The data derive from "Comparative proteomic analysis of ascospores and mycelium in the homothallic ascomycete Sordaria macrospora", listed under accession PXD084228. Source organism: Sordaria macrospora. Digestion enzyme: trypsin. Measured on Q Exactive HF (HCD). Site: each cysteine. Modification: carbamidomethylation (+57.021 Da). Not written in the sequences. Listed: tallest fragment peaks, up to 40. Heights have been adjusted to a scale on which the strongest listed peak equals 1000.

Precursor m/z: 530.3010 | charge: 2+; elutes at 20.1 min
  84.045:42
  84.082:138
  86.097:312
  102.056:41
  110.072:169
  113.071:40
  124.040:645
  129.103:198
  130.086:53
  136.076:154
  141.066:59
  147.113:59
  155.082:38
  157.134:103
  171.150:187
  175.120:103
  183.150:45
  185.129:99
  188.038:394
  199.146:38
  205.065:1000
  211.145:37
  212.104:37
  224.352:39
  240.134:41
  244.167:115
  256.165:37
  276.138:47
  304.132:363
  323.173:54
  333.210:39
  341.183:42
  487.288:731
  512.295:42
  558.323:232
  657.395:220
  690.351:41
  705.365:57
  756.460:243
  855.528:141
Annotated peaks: 147.113 y1+, 333.210 y3+, 487.288 y5+, 558.323 y6+, 657.395 y7+, 756.460 y8+, 855.528 y9+, 205.065 b2+, 304.132 b3+, 129.103 y1-H2O+, 130.086 y1-NH3+, 141.066 b2-CH4SO+, 240.134 b3-CH4SO+, 276.138 a3+, 155.082 internal PG, 341.183 internal PGSV, 84.082 imm. K-NH3
Suggested sequence: GM(ox)VVVAPGSVK - 99%
PTMs: oxidation on M2
Formula: C46H82N12O14S
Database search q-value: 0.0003
Protein match: Elongation factor Tu (SMACR_02588, A0A8S8ZRP3)
Location: 381-391